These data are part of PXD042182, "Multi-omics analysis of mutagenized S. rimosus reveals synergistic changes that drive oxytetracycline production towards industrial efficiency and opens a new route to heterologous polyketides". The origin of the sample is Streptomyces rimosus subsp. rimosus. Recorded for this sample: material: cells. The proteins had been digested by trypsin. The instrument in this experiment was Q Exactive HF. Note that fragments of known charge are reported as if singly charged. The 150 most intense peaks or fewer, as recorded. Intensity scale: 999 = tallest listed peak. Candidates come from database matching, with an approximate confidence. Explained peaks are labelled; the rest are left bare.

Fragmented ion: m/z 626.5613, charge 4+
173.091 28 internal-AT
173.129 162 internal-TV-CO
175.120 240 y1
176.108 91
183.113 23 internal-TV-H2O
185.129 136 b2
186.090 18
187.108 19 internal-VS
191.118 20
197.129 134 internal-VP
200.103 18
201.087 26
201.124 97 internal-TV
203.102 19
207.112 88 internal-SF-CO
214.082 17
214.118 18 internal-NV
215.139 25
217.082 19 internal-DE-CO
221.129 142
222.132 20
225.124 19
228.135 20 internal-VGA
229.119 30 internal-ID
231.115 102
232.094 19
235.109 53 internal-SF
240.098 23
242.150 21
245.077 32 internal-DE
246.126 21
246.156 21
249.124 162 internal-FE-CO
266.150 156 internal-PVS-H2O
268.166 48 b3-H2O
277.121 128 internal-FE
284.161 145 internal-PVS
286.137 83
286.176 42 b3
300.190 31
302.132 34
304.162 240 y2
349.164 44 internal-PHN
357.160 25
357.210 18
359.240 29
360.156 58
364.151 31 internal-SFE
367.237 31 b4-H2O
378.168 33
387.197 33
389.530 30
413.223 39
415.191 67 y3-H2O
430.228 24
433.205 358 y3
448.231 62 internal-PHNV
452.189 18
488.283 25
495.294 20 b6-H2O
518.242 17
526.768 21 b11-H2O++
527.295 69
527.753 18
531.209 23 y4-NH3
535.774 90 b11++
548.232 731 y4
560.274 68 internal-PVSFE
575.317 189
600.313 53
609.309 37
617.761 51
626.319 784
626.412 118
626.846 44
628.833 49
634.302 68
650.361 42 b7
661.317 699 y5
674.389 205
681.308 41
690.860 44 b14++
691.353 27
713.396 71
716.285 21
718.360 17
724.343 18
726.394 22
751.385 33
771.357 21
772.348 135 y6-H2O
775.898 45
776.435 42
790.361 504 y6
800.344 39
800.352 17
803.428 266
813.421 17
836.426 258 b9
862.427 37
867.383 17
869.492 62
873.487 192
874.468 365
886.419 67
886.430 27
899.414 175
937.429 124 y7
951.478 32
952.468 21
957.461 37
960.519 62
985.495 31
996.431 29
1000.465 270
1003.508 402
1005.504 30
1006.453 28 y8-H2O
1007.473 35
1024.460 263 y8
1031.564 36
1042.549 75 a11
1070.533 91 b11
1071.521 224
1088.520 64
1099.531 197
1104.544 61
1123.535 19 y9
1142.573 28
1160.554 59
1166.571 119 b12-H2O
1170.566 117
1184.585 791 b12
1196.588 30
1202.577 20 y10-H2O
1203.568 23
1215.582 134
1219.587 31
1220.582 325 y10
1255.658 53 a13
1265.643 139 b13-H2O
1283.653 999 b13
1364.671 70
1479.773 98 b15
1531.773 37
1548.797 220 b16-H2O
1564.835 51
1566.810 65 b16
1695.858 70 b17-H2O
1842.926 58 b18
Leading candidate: LATVGAHGEPHNVPVSFEIDEER
Match confidence: firm
Molecular formula: C109H167N31O37 | Calculated mass: 2502.2139 Da | Cleavages seen: 16 of 22 | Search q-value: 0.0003 | Protein: Pyridoxamine 5'-phosphate oxidase (SRIMR7_02475, A0ABY3YSN9) | Location: 19-41 | Residues the ladder does not order: L1-A2, V4-H7, G8-E9, P10-H11